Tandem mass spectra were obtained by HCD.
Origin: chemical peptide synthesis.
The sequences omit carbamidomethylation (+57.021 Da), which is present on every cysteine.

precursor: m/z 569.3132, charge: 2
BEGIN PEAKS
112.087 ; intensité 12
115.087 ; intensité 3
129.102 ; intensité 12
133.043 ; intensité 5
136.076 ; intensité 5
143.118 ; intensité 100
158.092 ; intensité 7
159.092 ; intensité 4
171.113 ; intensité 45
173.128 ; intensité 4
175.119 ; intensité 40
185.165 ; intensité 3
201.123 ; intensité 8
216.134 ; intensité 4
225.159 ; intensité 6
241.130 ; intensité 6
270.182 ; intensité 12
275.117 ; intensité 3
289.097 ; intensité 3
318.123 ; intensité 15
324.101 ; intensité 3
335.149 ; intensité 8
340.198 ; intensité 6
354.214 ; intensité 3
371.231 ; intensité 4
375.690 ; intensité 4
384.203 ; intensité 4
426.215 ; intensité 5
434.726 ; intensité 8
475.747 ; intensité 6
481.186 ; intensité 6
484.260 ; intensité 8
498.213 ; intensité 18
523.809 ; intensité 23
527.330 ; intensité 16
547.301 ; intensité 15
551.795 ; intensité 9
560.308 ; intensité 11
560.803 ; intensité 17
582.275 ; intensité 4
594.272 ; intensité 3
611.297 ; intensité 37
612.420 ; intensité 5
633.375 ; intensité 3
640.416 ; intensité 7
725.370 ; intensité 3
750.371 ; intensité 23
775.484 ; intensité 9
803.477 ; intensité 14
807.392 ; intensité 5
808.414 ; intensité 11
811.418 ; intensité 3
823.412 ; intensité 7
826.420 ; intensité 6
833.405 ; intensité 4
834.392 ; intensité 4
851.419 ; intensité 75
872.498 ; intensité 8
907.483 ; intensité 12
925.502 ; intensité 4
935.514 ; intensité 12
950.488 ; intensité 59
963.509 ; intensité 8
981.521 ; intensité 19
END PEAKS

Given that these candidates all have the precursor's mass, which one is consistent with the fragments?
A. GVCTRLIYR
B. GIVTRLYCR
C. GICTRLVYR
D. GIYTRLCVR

B; GIVTRLYCR.

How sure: high, 99%
Marked peaks:
  175.119 y1
  335.149 y2
  498.213 y3
  611.297 y4
  384.203 y5++
  434.726 y6++
  484.260 y7++
  171.113 b2
  270.182 b3
  371.231 b4
  527.330 b5
  640.416 b6
  803.477 b7
  963.509 b8
  158.092 y1-NH3
  318.123 y2-NH3
  481.186 y3-NH3
  594.272 y4-NH3
  750.371 y5-NH3
  375.690 y5-NH3++
  851.419 y6-NH3
  426.215 y6-NH3++
  950.488 y7-NH3
  475.747 y7-NH3++
  143.118 a2
  612.420 a6
  775.484 a7
  935.514 a8
  560.308 prec-H2O++
  560.803 prec-NH3++
  173.128 internal VT-CO
  201.123 internal VT
  324.101 internal YC
  112.087 imm. R-NH3
  133.043 imm. C(cam)
  136.076 imm. Y